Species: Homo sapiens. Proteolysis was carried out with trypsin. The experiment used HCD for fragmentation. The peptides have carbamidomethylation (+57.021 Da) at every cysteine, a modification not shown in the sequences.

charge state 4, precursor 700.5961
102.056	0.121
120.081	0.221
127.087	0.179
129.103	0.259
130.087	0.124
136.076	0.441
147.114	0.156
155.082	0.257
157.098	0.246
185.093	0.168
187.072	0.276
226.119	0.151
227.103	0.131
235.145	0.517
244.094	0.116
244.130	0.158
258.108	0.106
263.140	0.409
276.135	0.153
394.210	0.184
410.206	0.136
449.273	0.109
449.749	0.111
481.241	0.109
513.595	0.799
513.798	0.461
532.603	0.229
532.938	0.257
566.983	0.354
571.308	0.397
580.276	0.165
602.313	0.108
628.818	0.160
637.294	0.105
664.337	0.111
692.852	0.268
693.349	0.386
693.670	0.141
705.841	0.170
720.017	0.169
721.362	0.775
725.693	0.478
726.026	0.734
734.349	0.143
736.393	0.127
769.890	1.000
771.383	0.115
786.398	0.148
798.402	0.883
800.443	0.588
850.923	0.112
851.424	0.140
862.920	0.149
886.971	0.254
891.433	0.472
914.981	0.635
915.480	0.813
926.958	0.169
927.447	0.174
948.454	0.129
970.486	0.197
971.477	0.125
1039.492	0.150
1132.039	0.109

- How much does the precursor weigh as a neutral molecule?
  A neutral mass of 2798.355 Da follows from (m/z − 1.00728) × 4.

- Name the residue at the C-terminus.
  K, lysine.

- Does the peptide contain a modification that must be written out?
  Nope.

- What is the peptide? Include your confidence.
  1. VYFQSPPGAAGEGPGGADDEGPVRRQGK, confident, 99%

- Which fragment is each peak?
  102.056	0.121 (Imm-E)
120.081	0.221 (Imm-F)
127.087	0.179 (internal PG-CO)
129.103	0.259 (y1-H2O)
130.087	0.124 (y1-NH3)
136.076	0.441 (Imm-Y)
147.114	0.156 (y1)
155.082	0.257 (internal PG)
157.098	0.246 (internal SP-CO)
185.093	0.168 (internal SP)
187.072	0.276 (internal GE)
226.119	0.151 (internal PGA)
227.103	0.131 (n/a)
235.145	0.517 (a2)
244.094	0.116 (internal GEG)
244.130	0.158 (n/a)
258.108	0.106 (internal AGE)
263.140	0.409 (b2)
276.135	0.153 (internal FQ)
394.210	0.184 (internal PPGAA)
410.206	0.136 (b3)
449.273	0.109 (y8++)
449.749	0.111 (n/a)
481.241	0.109 (y14+++)
513.595	0.799 (y15+++)
513.798	0.461 (y9++)
532.603	0.229 (y16+++)
532.938	0.257 (y16+++ M+1)
566.983	0.354 (n/a)
571.308	0.397 (y10++)
580.276	0.165 (n/a)
602.313	0.108 (n/a)
628.818	0.160 (y11++)
637.294	0.105 (n/a)
664.337	0.111 (y12++)
692.852	0.268 (y13++)
693.349	0.386 (y22+++)
693.670	0.141 (n/a)
705.841	0.170 (n/a)
720.017	0.169 (n/a)
721.362	0.775 (y14++)
725.693	0.478 (y23+++)
726.026	0.734 (y23+++ M+1)
734.349	0.143 (n/a)
736.393	0.127 (n/a)
769.890	1.000 (y15++)
771.383	0.115 (n/a)
786.398	0.148 (n/a)
798.402	0.883 (y16++)
800.443	0.588 (n/a)
850.923	0.112 (n/a)
851.424	0.140 (n/a)
862.920	0.149 (y17++)
886.971	0.254 (n/a)
891.433	0.472 (y18++)
914.981	0.635 (n/a)
915.480	0.813 (n/a)
926.958	0.169 (y19++)
927.447	0.174 (n/a)
948.454	0.129 (n/a)
970.486	0.197 (n/a)
971.477	0.125 (n/a)
1039.492	0.150 (n/a)
1132.039	0.109 (n/a)

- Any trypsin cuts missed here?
  2, on the C-terminal side of R24 and R25.